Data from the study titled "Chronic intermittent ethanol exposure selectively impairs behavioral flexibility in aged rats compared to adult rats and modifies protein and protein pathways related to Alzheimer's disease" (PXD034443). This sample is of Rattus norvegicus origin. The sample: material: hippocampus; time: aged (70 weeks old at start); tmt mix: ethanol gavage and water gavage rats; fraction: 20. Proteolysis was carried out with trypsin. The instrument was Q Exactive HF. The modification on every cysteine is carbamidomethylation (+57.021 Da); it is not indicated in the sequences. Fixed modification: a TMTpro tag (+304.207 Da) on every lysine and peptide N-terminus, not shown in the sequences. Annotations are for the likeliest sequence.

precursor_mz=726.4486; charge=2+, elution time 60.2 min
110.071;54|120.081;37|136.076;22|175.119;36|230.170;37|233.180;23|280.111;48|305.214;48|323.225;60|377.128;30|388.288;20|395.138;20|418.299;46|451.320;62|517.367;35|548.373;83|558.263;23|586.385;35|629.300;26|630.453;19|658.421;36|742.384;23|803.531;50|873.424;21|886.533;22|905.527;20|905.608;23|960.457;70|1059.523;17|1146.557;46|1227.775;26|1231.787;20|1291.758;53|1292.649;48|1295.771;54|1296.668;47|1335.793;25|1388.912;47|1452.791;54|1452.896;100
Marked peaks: y1 451.320; y2 548.373; b1 418.299; b2 517.367; b3 630.453; tag ion 305.214
Plausible peptides:
#1 LVLCNPK (confidence 0.98)
Modified residues: only the fixed ones
Molecular formula: C53[13C]14H116N12[15N]4O16S
Mass error: -0.0 ppm
Explained intensity: 19%
Backbone bonds with an ion: 5 of 6
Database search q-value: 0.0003
Protein's organism: Rattus norvegicus
Observed mass: 1450.883 Da
Order not fixed by the main ion series: C4-N5